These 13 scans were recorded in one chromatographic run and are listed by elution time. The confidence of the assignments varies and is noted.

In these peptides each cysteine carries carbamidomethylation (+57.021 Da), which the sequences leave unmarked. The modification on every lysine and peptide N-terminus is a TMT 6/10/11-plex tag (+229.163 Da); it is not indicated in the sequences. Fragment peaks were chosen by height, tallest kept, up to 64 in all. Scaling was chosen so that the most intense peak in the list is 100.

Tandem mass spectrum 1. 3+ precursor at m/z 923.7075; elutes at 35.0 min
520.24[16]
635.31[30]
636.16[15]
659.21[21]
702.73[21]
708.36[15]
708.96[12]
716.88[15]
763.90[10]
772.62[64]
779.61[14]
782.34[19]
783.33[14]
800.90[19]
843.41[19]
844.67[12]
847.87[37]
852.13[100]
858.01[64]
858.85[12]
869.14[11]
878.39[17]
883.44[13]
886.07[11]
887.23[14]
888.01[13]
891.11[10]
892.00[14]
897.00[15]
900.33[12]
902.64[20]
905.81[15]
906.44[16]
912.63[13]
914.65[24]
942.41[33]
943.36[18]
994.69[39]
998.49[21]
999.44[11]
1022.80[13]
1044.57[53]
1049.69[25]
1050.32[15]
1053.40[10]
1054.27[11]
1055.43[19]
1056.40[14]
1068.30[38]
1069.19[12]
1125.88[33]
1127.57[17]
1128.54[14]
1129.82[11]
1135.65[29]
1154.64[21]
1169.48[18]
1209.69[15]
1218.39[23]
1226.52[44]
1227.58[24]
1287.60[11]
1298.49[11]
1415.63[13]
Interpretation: HCQDIDECQQGNLCM(+15.99)N(+0.98)GQCR
ID confidence: 98%
Also possible: none
Assigned peaks: 520.24 is y4 | 635.31 is y5 | 636.16 is y5 iso1 | 708.36 is b9²⁺ | 772.62 is b10²⁺ | 782.34 is y6 | 800.90 is b11²⁺ | 858.01 is b12²⁺ | 883.44 is b5 | 914.65 is b13²⁺ | 942.41 is y7 | 943.36 is y7 iso1 | 994.69 is b14²⁺ | 998.49 is b6 | 999.44 is b6 iso1 | 1055.43 is y8 | 1056.40 is y8 iso1 | 1068.30 is b15²⁺ | 1125.88 is b16²⁺ | 1127.57 is b7 | 1128.54 is b7 iso1 | 1169.48 is y9 | 1226.52 is y10 | 1227.58 is y10 iso1 | 1287.60 is b8 | 1298.49 is b19²⁺ | 1415.63 is b9

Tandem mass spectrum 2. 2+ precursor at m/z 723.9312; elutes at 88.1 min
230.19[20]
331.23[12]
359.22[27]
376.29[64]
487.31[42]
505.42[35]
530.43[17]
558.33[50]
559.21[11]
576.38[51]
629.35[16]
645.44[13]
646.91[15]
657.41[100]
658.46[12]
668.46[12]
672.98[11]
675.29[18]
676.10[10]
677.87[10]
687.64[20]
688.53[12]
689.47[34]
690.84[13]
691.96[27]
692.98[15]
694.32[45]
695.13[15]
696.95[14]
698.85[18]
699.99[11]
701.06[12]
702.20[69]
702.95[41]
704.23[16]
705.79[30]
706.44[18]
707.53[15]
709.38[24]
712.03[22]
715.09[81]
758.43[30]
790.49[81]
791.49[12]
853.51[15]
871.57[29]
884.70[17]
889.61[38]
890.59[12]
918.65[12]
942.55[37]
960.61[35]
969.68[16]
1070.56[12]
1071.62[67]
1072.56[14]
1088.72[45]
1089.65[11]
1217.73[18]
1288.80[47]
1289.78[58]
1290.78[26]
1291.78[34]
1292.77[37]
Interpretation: EQAVTLAQ(+0.98)K
ID confidence: 99%
Also possible: none
Assigned peaks: 331.23 is a1 | 359.22 is b1 | 376.29 is y1 | 487.31 is b2 | 505.42 is y2 | 530.43 is a3 | 558.33 is b3 | 559.21 is b3 iso1 | 576.38 is y3 | 657.41 is b4 | 658.46 is b4 iso1 | 689.47 is y4 | 715.09 is precursor-H2O²⁺ | 758.43 is b5 | 790.49 is y5 | 791.49 is y5 iso1 | 853.51 is b6-H2O | 871.57 is b6 | 889.61 is y6 | 890.59 is y6 iso1 | 942.55 is b7 | 960.61 is y7 | 1071.62 is b8 | 1072.56 is b8 iso1 | 1088.72 is y8 | 1089.65 is y8 iso1

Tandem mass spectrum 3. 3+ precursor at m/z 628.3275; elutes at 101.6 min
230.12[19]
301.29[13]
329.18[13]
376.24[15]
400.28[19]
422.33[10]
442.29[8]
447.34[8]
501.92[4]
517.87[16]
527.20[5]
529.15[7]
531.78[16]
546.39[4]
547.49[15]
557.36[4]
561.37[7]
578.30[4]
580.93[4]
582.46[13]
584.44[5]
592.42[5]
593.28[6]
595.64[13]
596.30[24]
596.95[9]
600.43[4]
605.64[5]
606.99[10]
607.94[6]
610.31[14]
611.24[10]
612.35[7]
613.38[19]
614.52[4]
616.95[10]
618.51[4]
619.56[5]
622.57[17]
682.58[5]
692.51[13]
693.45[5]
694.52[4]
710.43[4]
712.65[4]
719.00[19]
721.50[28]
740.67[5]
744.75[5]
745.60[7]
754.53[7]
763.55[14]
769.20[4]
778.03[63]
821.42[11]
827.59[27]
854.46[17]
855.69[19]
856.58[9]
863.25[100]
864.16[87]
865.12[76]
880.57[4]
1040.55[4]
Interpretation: VLGNPSNEEMNAK plus a sodium ion in place of a proton (+21.982 Da), site not determined
ID confidence: 90%
Also possible: none
Assigned peaks: 301.29 is a1 | 329.18 is b1 | 376.24 is y1 | 442.29 is b2 | 447.34 is y2 | 531.78 is b8²⁺ | 561.37 is y3 | 596.30 is b9²⁺ or b4-NH3 | 613.38 is b4 | 614.52 is b4 iso1 | 622.57 is precursor-H2O³⁺ | 692.51 is y4 or b5-H2O | 710.43 is b5 | 719.00 is b11²⁺ | 721.50 is y11²⁺ | 754.53 is b12²⁺ | 778.03 is y12²⁺ | 821.42 is y5

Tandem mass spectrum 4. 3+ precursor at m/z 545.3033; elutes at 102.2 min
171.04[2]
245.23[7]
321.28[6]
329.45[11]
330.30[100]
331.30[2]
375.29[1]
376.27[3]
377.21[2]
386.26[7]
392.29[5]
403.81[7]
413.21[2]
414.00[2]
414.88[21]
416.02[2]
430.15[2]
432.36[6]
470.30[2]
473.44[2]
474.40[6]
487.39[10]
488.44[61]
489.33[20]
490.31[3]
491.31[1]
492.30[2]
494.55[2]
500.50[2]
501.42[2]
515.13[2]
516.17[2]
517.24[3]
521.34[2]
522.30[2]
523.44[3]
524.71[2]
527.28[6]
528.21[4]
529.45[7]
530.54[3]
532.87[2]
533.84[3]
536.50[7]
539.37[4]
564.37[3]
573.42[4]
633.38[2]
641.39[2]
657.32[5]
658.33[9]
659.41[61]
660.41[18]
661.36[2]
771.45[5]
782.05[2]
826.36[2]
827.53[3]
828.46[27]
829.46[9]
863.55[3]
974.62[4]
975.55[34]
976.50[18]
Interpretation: GEAGNIGFP(+15.99)GP(+15.99)K
ID confidence: 75%
Also possible: none of these (25%)
Assigned peaks: 245.23 is y2²⁺ | 330.30 is y4²⁺ | 376.27 is y1 | 386.26 is b6²⁺ | 414.88 is b7²⁺ | 432.36 is y6²⁺ | 487.39 is b3 | 488.44 is b8²⁺ | 573.42 is b10²⁺ | 658.33 is b5 | 659.41 is y4 | 660.41 is y4 iso1 | 771.45 is b6 | 828.46 is b7 | 829.46 is b7 iso1 | 863.55 is y6 | 975.55 is b8

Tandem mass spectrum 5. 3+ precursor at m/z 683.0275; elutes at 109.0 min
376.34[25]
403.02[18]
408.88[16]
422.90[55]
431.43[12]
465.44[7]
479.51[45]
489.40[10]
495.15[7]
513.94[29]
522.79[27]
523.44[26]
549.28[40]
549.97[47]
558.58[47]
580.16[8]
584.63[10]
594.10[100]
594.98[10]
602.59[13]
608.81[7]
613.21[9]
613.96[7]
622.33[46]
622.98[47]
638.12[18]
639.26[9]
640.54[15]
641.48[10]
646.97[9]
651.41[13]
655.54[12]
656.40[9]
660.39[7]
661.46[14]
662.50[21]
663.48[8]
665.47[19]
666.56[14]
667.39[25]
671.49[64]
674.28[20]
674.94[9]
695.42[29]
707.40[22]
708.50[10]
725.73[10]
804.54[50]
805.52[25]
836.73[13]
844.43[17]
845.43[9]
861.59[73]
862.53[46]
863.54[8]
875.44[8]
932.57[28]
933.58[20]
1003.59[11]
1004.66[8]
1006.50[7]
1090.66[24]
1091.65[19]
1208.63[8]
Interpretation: CTTDHISAAGPW(+31.99)LK
ID confidence: 90%
Also possible: none
Assigned peaks: 376.34 is y1 | 403.02 is y4²⁺ | 422.90 is b5²⁺ | 431.43 is y5²⁺ | 479.51 is b6²⁺ | 489.40 is y2 | 522.79 is b7²⁺ | 549.28 is b8-H2O²⁺ | 558.58 is b8²⁺ | 594.10 is b9²⁺ | 602.59 is y9²⁺ | 622.33 is b10²⁺ | 707.40 is b4 or y3 | 804.54 is y4 | 805.52 is y4 iso1 | 836.73 is b13²⁺ | 844.43 is b5 | 845.43 is b5 iso1 | 861.59 is y5 | 862.53 is y5 iso1 | 932.57 is y6 | 933.58 is y6 iso1 | 1003.59 is y7 | 1004.66 is y7 iso1 | 1090.66 is y8 | 1091.65 is y8 iso1

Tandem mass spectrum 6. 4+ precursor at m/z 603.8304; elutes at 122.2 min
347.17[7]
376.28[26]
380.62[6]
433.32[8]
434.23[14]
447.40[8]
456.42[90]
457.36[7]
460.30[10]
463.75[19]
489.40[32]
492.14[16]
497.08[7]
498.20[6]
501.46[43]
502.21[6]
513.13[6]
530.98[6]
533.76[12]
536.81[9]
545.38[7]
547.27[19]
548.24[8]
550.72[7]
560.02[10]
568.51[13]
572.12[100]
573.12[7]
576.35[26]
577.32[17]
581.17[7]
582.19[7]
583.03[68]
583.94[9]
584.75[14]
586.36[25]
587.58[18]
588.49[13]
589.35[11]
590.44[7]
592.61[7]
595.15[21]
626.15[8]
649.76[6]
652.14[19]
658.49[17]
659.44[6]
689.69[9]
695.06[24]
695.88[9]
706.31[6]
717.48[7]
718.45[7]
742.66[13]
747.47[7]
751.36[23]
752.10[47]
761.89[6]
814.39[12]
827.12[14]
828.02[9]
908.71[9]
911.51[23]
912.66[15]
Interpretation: DH(+15.99)VYLQLHHLPPEQLATR
ID confidence: 70%
Also possible: none of these (30%)
Assigned peaks: 347.17 is y3 | 456.42 is y8²⁺ | 460.30 is y4 | 501.46 is b6²⁺ or b10³⁺ | 649.76 is y11²⁺ | 695.06 is b9²⁺ | 706.31 is y12²⁺ | 717.48 is y6 | 751.36 is b10²⁺ | 814.39 is y7 | 827.12 is y14²⁺ | 908.71 is y15²⁺ | 911.51 is y8 | 912.66 is y8 iso1

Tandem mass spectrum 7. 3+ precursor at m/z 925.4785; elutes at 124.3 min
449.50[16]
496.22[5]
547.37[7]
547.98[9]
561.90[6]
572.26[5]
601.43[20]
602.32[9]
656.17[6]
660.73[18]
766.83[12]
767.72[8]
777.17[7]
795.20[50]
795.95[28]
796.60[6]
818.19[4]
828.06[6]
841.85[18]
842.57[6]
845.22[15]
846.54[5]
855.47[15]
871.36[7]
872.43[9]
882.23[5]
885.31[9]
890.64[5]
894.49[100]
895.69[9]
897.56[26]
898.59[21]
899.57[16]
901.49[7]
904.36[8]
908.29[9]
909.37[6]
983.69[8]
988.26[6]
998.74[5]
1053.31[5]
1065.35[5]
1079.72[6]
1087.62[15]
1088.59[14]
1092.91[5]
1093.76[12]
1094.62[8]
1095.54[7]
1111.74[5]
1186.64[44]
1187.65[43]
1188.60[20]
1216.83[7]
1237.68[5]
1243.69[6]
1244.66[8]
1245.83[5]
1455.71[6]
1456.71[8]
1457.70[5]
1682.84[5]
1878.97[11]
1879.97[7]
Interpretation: EQ(+0.98)GGNEELVGPDPEPVPAQPQK
ID confidence: 45%
Also possible: EQGGN(+0.98)EELVGPDPEPVPAQPQK (35%); none of these (20%)
Assigned peaks for the leading candidate: 449.50 is y6²⁺ | 547.37 is y8²⁺ | 601.43 is y3 | 660.73 is y10²⁺ | 766.83 is y12²⁺ | 777.17 is b13²⁺ | 795.20 is y13²⁺ | 841.85 is b14²⁺ | 897.56 is y6 | 988.26 is b17²⁺ | 1093.76 is y8 | 1094.62 is y8 iso1 | 1186.64 is b9 | 1243.69 is b10 | 1455.71 is b12

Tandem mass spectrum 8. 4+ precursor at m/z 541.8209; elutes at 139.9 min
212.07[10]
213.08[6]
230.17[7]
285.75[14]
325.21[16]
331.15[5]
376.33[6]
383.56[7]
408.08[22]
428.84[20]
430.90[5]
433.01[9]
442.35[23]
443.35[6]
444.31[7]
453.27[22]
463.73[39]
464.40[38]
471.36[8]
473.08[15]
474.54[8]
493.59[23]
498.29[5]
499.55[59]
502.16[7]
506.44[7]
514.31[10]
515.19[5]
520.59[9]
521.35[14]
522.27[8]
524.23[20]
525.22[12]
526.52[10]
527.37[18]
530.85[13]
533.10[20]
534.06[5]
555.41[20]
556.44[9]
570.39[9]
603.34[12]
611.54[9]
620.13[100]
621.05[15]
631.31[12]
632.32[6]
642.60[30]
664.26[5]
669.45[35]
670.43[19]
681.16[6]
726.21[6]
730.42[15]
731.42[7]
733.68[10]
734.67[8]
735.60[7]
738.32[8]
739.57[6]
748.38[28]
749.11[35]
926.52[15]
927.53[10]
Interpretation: IVLNPDKPVVEW(+3.99)HR
ID confidence: 85%
Also possible: none of these (15%)
Assigned peaks: 428.84 is y8³⁺ | 442.35 is b2 | 443.35 is b2 iso1 | 463.73 is y7²⁺ | 499.55 is y10³⁺ | 502.16 is y3 | 527.37 is a3 | 555.41 is b3 | 556.44 is b3 iso1 | 620.13 is b7²⁺ | 631.31 is y4 | 632.32 is y4 iso1 | 642.60 is y8²⁺ | 669.45 is b4 | 670.43 is b4 iso1 | 730.42 is y5 | 731.42 is y5 iso1 | 748.38 is y10²⁺ | 926.52 is y7 | 927.53 is y7 iso1

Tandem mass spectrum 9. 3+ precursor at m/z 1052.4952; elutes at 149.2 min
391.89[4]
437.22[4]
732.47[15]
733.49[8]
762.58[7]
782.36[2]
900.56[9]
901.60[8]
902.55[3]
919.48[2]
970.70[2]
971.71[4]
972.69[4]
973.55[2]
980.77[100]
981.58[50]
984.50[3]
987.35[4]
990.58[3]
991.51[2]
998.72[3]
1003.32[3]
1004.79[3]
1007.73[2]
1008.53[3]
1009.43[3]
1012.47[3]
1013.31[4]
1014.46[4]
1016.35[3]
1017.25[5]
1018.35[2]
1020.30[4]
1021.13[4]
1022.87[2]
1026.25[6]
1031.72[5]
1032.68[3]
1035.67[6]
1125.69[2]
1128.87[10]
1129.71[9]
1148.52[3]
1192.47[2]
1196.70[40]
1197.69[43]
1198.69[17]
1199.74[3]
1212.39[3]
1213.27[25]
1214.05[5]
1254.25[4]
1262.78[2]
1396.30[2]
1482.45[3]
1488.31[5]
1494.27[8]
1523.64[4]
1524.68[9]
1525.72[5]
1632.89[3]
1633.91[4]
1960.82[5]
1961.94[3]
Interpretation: M(+15.99)GQAVPAPAGAPPGGQPDYSAAW(+31.99)AEYYR
ID confidence: 30%
Also possible: none of these (70%)
Assigned peaks: 732.47 is b5 | 733.49 is b5 iso1 | 762.58 is y12²⁺ | 900.56 is b7 | 919.48 is y6 | 980.77 is y17²⁺ | 990.58 is y7 | 991.51 is y7 iso1 | 1004.79 is b19²⁺ | 1016.35 is y18²⁺ | 1125.69 is b10 | 1128.87 is y21²⁺ | 1148.52 is y9 | 1196.70 is b11 | 1523.64 is y12 | 1632.89 is b16

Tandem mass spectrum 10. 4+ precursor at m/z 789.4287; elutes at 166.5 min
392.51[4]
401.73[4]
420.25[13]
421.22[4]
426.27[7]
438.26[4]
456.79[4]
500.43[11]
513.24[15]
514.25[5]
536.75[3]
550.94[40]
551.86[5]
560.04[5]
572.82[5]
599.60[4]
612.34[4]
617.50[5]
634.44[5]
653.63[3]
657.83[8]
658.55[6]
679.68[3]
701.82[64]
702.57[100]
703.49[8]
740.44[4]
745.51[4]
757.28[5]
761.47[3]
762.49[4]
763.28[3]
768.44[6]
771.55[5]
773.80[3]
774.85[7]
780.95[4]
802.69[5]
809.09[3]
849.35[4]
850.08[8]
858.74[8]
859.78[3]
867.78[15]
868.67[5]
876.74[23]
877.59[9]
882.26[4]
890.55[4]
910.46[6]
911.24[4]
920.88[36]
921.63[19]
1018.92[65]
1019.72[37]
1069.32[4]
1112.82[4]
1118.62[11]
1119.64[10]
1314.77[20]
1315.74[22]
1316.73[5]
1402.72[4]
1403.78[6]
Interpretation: AVTTVTQSTPVPGPSVPPPEELQVSPGPR as its M+1 isotope
ID confidence: 45%
Also possible: AVTTVTQSTPVPGPSVPPPEELQ(+0.98)VSPGPR (25%); none of these (30%)
Assigned peaks for the leading candidate: 426.27 is y4 | 513.24 is y5 | 514.25 is y5 iso1 | 612.34 is y6 | 657.83 is b11²⁺ | 701.82 is y13²⁺ | 740.44 is y7 | 867.78 is b16-H2O²⁺ | 876.74 is b16²⁺ | 920.88 is y18²⁺ | 1018.92 is y20²⁺ | 1069.32 is y21²⁺ | 1112.82 is y22²⁺ | 1118.62 is b9 | 1314.77 is b11 | 1402.72 is y13

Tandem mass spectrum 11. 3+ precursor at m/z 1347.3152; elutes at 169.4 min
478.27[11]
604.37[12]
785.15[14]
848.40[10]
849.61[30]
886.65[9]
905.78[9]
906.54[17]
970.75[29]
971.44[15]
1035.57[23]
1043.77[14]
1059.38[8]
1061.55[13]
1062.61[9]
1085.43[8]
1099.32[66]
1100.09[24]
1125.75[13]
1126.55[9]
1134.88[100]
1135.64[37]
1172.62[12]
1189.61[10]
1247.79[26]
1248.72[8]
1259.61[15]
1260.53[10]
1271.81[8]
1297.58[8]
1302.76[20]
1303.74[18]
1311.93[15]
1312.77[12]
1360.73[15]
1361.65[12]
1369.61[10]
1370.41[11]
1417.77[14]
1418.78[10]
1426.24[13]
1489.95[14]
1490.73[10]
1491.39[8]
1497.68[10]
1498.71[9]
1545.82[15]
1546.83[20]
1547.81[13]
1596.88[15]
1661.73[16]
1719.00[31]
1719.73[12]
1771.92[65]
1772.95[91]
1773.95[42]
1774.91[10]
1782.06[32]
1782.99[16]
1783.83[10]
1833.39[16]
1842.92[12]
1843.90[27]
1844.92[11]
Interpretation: TFPPEEEAETHAELEEQ(+0.98)APEGADIQNVEDEVK
ID confidence: 25%
Also possible: TFPPEEEAETHAELEEQAPEGADIQNVEDEVK as its M+1 isotope (20%); none of these (55%)
Assigned peaks for the leading candidate: 478.27 is b2 | 604.37 is y3 | 785.15 is b12²⁺ | 848.40 is y5 | 849.61 is b13²⁺ | 886.65 is y14²⁺ | 970.75 is b15²⁺ or y24³⁺ | 1061.55 is y7 | 1062.61 is y7 iso1 | 1099.32 is b17²⁺ | 1134.88 is b18²⁺ | 1189.61 is y8 | 1259.61 is b9 | 1260.53 is b9 iso1 | 1302.76 is y9 | 1303.74 is y9 iso1 | 1360.73 is b10 or b23-H2O²⁺ | 1369.61 is b23²⁺ | 1417.77 is y10 | 1418.78 is y10 iso1 | 1426.24 is b24²⁺ | 1491.39 is y25²⁺ | 1497.68 is b11 | 1498.71 is b11 iso1 | 1545.82 is y12 | 1596.88 is b27²⁺ | 1661.73 is b28²⁺ | 1719.00 is b29²⁺ | 1771.92 is y14 | 1772.95 is y30-H2O²⁺ | 1782.06 is y30²⁺ | 1842.92 is y15

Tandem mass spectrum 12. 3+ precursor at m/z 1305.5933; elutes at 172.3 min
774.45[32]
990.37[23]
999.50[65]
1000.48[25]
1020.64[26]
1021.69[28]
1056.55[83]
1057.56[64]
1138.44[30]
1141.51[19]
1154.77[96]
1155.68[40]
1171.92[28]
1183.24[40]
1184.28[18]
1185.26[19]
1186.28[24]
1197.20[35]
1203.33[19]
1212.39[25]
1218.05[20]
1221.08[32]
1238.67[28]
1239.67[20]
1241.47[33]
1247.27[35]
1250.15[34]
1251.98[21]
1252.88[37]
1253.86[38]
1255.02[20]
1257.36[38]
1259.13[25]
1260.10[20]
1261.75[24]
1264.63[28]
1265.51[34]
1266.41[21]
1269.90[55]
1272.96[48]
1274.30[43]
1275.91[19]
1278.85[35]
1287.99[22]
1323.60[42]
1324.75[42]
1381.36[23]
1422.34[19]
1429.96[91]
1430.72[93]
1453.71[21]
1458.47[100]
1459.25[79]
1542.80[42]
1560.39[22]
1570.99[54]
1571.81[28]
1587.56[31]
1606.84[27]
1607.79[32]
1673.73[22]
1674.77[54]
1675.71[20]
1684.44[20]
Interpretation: HTSSSGAAEGASCSERPAGSLACPSPN(+0.98)CSPLPETPR as its M+2 isotope
ID confidence: 60%
Also possible: none of these (40%)
Assigned peaks: 1056.55 is y9 | 1183.24 is y35³⁺ | 1241.47 is y23²⁺ | 1247.27 is b35³⁺ | 1323.60 is b25²⁺

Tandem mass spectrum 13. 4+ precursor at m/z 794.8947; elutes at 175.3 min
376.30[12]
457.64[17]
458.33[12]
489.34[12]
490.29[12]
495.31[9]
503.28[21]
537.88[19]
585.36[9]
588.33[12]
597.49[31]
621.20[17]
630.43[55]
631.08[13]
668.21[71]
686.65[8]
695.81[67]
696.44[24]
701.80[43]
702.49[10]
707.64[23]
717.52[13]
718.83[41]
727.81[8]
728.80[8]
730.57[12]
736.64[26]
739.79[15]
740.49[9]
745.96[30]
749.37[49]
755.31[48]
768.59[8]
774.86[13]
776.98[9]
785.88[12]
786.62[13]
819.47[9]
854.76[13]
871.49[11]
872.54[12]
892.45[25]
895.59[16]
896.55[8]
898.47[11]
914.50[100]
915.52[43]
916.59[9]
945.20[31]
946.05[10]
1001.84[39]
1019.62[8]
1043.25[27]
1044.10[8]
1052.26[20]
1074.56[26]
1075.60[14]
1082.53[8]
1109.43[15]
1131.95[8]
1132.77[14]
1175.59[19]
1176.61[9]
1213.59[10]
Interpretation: no confident match

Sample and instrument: The sample originates from Mus musculus. enzyme=trypsin. Instrument: Orbitrap Fusion Lumos, CID. Low-resolution MS/MS; allow 0.5 m/z on fragment masses.